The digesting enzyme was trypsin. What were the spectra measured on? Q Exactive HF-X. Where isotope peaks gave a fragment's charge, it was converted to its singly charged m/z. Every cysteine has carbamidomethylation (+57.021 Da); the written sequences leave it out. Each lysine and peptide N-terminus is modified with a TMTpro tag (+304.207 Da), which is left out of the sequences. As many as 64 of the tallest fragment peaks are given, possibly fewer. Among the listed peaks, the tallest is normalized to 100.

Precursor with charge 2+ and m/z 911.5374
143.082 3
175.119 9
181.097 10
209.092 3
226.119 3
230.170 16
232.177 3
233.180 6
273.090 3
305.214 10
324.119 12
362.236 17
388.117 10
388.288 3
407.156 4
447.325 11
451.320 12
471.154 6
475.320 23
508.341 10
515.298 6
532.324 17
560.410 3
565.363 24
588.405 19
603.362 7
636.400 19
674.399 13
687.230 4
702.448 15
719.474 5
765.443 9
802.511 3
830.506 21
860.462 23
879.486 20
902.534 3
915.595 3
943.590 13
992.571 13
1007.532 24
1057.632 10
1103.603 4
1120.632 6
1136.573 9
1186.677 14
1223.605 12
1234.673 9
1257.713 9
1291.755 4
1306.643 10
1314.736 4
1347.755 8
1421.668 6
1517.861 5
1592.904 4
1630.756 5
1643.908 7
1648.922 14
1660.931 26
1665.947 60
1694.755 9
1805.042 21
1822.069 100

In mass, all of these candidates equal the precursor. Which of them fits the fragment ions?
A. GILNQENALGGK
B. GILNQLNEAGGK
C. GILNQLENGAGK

B, sequence GILNQLNEAGGK. Matches (b and y ions) = 14 for A, 20 for B and 16 for C.

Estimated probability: 0.99
Matched peaks:
305.214  cleaved tag
362.236  b1
447.325  a2
451.320  y1
475.320  b2
508.341  y2
560.410  a3
565.363  y3
588.405  b3
636.400  y4
702.448  b4
765.443  y5
802.511  a5
830.506  b5
879.486  y6
902.534  precursor-H2O++
915.595  a6
943.590  b6
992.571  y7
1057.632  b7
1103.603  y8-NH3
1120.632  y8
1186.677  b8
1234.673  y9
1257.713  b9
1314.736  b10
1347.755  y10
1822.069  precursor